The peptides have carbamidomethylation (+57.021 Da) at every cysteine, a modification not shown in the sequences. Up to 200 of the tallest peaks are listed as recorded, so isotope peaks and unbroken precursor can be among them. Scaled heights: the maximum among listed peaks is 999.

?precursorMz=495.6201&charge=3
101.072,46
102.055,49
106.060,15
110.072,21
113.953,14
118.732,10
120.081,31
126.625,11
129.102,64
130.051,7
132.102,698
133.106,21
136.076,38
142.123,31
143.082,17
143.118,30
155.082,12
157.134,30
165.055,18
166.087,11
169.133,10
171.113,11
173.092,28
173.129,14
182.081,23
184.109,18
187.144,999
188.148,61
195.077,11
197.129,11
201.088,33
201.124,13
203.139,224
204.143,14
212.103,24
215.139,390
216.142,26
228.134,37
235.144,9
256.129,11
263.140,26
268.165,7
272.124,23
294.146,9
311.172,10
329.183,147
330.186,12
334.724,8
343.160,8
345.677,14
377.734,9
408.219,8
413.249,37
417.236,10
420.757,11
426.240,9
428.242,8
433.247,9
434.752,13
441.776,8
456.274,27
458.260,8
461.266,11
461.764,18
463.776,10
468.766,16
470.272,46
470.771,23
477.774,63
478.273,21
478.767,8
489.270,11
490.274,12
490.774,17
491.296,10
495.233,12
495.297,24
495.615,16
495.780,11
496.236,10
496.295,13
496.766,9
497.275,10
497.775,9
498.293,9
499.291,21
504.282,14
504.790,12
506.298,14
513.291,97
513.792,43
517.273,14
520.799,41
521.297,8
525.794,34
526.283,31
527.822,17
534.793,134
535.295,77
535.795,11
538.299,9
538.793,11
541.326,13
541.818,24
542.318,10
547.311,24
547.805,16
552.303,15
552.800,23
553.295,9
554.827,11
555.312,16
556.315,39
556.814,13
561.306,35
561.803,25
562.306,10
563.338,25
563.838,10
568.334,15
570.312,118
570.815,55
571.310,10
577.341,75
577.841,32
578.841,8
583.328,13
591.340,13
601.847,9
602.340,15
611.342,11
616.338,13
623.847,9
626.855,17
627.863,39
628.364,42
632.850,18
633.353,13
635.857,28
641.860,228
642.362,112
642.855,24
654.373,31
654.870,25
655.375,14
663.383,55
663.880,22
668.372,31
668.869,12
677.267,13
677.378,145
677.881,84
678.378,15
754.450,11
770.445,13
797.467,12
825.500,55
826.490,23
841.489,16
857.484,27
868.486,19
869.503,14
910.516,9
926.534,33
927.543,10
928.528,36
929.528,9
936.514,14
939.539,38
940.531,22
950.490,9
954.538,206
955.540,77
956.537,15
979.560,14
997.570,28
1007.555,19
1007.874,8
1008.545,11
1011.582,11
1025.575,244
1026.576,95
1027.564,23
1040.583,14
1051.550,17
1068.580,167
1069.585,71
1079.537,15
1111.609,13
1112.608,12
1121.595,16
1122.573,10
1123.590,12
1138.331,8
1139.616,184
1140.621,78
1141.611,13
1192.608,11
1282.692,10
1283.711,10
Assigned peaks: 132.102 (y1) | 203.139 (y2) | 635.857 (y12²⁺) | 215.139 (b2) | 329.183 (b3) | 426.240 (b4) | 797.467 (b7) | 506.298 (b9²⁺) | 541.818 (b10²⁺) | 577.341 (b11²⁺) | 641.860 (b12²⁺) | 677.378 (b13²⁺) | 626.855 (y12-H2O²⁺) | 197.129 (b2-H2O) | 311.172 (b3-H2O) | 568.334 (b11-H2O²⁺) | 632.850 (b12-H2O²⁺) | 668.372 (b13-H2O²⁺) | 187.144 (a2) | 143.082 (AA internal) | 155.082 (TA-H2O internal) | 173.092 (TA internal) | 184.109 (NP-CO internal) | 201.088 (AE internal) | 212.103 (NP internal) | 228.134 (IN internal) | 272.124 (AAE internal) | 343.160 (AAEA internal) | 102.055 (imm(E)) | 133.106 (y1 M+1) | 188.148 (a2 M+1) | 204.143 (y2 M+1) | 216.142 (b2 M+1) | 330.186 (b3 M+1) | 542.318 (b10²⁺ M+1) | 577.841 (b11²⁺ M+1) | 633.353 (b12-H2O²⁺ M+1) | 642.362 (b12²⁺ M+1) | 668.869 (b13-H2O²⁺ M+1) | 677.881 (b13²⁺ M+1) | 678.378 (b13²⁺ M+2)
First choice: TINPSKRITAAEAL, probability 0.99
Mods: none
Molecular formula: C64H113N19O21
Calculated mass: 1483.8358 Da
Bonds covered: 9 of 13
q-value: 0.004
Protein match: Calcium/calmodulin-dependent protein kinase type II subunit alpha (CAMK2A, Q9UQM7)
Measured neutral mass: 1483.838 Da
Order not fixed by the main ion series: T1-I2, S5-R7, I8-T9

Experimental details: Species sampled: Homo sapiens. Conditions of this sample: material: prefrontal cortex, sarkosyl-insoluble filament extract; clinical group: FTLD-TDP type C; extract: sarkosyl-insoluble, chymotrypsin digest; fraction: 5. Cleavage enzyme: chymotrypsin. The instrument was Q Exactive Plus, and the fragmentation method was HCD.